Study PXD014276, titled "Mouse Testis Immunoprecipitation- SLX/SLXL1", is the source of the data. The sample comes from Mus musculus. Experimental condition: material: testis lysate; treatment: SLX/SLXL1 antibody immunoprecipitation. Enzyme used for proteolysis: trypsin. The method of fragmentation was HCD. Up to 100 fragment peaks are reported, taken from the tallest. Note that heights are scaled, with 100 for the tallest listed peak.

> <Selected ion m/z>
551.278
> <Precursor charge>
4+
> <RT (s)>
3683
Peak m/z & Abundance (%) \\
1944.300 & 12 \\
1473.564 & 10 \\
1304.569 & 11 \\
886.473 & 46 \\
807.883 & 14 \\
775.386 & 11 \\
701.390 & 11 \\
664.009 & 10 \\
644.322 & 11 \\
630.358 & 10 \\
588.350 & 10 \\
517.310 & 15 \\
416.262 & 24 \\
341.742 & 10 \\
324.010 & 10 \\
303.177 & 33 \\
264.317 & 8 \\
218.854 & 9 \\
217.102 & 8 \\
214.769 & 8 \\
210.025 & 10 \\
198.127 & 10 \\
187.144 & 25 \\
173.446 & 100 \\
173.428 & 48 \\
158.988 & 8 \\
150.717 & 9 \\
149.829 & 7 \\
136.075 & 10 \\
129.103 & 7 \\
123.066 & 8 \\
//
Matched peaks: y3 (303.177), y4 (416.262), y5 (517.310), y6 (588.350), b16(2+) (807.883)
Top candidate: GSGLAHLPSSNHETPEATLAGR (0.60); alternatively none of these (0.40)
Precursor neutral mass: 2201.083 Da